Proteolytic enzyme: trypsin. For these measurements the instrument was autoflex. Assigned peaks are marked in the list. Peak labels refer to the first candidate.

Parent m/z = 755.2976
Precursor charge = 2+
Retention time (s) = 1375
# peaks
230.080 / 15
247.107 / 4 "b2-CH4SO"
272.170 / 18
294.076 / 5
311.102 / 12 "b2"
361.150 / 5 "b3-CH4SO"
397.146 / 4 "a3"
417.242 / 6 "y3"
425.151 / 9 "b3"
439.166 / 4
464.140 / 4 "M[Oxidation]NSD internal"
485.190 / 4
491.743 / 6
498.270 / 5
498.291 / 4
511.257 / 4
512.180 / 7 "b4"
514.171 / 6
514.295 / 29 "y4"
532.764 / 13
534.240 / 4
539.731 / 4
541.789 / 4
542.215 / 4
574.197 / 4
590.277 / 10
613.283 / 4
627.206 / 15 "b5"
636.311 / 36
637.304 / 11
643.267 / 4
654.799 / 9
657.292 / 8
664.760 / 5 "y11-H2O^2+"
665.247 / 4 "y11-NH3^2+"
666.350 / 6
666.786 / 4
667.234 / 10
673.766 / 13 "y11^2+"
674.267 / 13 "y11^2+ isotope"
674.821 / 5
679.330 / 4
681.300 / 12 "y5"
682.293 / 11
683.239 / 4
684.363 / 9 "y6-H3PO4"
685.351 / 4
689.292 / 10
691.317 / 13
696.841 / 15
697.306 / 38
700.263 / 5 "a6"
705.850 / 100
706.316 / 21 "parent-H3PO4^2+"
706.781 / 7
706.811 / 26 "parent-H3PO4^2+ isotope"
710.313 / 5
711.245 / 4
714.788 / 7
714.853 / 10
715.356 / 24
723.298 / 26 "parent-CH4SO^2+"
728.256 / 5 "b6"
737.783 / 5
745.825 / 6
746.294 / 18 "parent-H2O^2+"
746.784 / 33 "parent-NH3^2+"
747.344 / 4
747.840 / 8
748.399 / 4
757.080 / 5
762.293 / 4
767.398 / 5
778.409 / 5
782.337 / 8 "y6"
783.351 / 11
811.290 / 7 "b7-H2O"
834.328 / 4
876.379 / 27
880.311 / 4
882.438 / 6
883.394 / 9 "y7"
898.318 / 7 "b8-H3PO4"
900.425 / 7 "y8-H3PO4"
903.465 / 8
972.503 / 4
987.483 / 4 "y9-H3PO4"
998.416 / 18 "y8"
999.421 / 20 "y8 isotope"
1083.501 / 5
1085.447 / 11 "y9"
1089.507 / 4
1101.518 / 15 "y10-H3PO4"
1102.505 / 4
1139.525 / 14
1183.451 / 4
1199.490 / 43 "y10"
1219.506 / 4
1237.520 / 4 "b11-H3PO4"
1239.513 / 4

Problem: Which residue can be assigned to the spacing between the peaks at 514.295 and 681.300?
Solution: Observed 167.005, residue mass 166.998, matched to serine (S) with phosphorylation.

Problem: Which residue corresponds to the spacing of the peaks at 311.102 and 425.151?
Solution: The gap comes to 114.049. The residue that fits is asparagine (N), residue mass 114.043.

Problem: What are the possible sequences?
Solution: {"YM[Oxidation]NSDTTS[Phospho]PELR": "firm"}

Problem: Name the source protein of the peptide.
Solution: Paired amphipathic helix protein Sin3a (SIN3A, Q96ST3), residues 1105 to 1116.

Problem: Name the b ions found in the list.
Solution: b2, b3, b4, b5 and b6.